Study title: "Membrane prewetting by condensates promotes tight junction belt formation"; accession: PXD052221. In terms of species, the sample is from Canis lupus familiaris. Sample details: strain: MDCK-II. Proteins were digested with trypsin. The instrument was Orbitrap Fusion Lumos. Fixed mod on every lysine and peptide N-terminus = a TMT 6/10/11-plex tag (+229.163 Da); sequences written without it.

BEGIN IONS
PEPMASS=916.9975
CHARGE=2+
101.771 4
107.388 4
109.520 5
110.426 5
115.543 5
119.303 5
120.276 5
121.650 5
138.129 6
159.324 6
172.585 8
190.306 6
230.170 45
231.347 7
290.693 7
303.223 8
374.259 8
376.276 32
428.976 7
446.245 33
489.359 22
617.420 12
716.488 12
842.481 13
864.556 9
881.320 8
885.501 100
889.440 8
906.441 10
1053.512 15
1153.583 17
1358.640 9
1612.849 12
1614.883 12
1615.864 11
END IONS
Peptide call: TDM(ox)EFTFVQLK
Confidence in the match: 99%
Modified residues: oxidation on M3; Elemental formula: C78[13C]8H135N15[15N]2O24S; Theoretical neutral mass: 1831.9796 Da; Precursor error: +0.5 ppm; Neutral mass: 1831.980 Da
What each peak is:
tag ion 230.170
a1 303.223
y1 376.276
b2 446.245
y2 489.359
y3 617.420
y4 716.488
b6-CH4SO 906.441
b7-CH4SO 1053.512